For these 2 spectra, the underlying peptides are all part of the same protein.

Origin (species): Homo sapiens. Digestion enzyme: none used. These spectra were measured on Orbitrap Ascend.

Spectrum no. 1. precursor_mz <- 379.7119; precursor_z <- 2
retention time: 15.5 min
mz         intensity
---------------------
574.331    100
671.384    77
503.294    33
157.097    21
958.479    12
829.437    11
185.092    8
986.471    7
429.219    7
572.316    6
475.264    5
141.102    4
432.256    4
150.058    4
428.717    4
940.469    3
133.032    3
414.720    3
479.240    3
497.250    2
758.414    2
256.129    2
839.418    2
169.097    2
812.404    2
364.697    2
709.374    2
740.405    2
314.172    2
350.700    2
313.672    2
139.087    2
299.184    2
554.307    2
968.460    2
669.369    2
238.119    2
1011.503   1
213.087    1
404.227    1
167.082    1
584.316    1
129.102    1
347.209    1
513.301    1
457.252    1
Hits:
1. SPAARTGV [99%]
Peak labels:
| m/z | ion |
|---|---|
| 432.256 | y4 |
| 503.294 | y5 |
| 574.331 | y6 |
| 671.384 | y7 |
| 185.092 | b2 |
| 256.129 | b3 |
| 584.316 | b6 |
| 167.082 | b2-H2O |
| 238.119 | b3-H2O |
| 157.097 | a2 |
| 758.414 | parent |
| 141.102 | PA-CO internal |
| 169.097 | PA internal |
| 299.184 | AAR internal |
| 554.307 | PAARTG internal |

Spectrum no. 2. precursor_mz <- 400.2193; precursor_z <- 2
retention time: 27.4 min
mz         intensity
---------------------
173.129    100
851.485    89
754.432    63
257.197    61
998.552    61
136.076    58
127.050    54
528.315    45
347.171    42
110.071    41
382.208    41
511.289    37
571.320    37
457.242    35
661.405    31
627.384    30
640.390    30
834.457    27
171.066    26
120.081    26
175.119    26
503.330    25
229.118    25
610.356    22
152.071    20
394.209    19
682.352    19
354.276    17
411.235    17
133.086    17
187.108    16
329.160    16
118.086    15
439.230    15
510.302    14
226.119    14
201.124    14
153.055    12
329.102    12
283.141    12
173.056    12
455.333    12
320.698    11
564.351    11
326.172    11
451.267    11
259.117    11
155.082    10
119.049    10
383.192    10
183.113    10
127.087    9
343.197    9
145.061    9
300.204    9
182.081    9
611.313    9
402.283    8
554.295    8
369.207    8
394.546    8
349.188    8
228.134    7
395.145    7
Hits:
1. GDVKGPQV [98%]
Peak labels:
| m/z | ion |
|---|---|
| 118.086 | y1 |
| 343.197 | y3 |
| 528.315 | y5 |
| 627.384 | y6 |
| 173.056 | b2 |
| 457.242 | b5 |
| 554.295 | b6 |
| 682.352 | b7 |
| 228.134 | y2-H2O |
| 229.118 | y2-NH3 |
| 326.172 | y3-NH3 |
| 511.289 | y5-NH3 |
| 610.356 | y6-NH3 |
| 382.208 | b4-H2O |
| 383.192 | b4-NH3 |
| 439.230 | b5-H2O |
| 145.061 | a2 |
| 283.141 | GPQ internal |
| 411.235 | KGPQ internal |
Further peaks fit a co-eluting peptide: TVFPNHTVKR (3+), giving y1 175.119, b2 201.124, y3 402.283, y4 503.330, y5 640.390, y6 754.432, y7 851.485, y8 998.552

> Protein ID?
Neuroblast differentiation-associated protein AHNAK (AHNAK, Q09666).